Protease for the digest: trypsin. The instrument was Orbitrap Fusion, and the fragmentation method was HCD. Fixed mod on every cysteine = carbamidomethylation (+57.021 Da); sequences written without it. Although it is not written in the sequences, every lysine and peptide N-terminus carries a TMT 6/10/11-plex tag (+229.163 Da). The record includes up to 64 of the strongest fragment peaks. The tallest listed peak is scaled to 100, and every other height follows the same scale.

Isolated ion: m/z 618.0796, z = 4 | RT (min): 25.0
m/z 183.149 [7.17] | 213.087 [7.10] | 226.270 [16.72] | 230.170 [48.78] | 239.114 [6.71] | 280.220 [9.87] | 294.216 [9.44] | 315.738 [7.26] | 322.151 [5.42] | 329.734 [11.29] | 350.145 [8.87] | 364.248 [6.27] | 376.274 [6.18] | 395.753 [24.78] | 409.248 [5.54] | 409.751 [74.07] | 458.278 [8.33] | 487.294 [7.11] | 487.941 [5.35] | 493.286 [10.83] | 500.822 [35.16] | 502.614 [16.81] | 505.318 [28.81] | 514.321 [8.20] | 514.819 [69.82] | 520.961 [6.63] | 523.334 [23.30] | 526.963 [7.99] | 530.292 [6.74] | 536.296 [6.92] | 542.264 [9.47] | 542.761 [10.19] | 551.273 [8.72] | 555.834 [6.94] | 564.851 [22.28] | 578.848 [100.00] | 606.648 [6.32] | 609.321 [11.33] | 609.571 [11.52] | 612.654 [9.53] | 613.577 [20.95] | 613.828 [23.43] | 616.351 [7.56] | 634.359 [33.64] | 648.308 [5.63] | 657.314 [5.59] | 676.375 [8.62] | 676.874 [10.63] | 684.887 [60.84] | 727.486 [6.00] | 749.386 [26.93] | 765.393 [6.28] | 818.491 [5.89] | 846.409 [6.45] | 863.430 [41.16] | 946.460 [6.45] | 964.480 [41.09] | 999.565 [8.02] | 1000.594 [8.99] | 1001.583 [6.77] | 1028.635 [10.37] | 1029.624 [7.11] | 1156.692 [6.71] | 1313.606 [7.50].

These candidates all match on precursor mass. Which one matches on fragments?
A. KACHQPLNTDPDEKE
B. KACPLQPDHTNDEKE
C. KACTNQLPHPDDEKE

Candidate B, KACPLQPDHTNDEKE.

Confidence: very high
Assignments: 213.09 PD internal, 230.17 intact tag, 239.11 HT internal, 294.22 b1 2+, 329.73 b2 2+, 350.15 PDH internal, 409.75 b3 2+, 458.28 b4 2+, 502.61 b9 3+, 505.32 y2, 514.82 b5 2+, 536.30 b10 3+, 542.26 y7-H2O 2+, 542.76 y7-NH3 2+, 551.27 y7 2+, 578.85 b6 2+, 612.65 b12 3+, 613.58 parent-H2O 4+, 613.83 parent-NH3 4+, 616.35 y3-H2O, 634.36 y3, 648.31 y9-H2O 2+, 657.31 y9 2+, 676.38 b8-NH3 2+, 676.87 b8-NH3 2+ 13C, 684.89 b8 2+, 749.39 y4, 818.49 b3, 846.41 y5-NH3, 863.43 y5, 946.46 y6-H2O, 964.48 y6, 1028.64 b5, 1156.69 b6, 1313.61 y9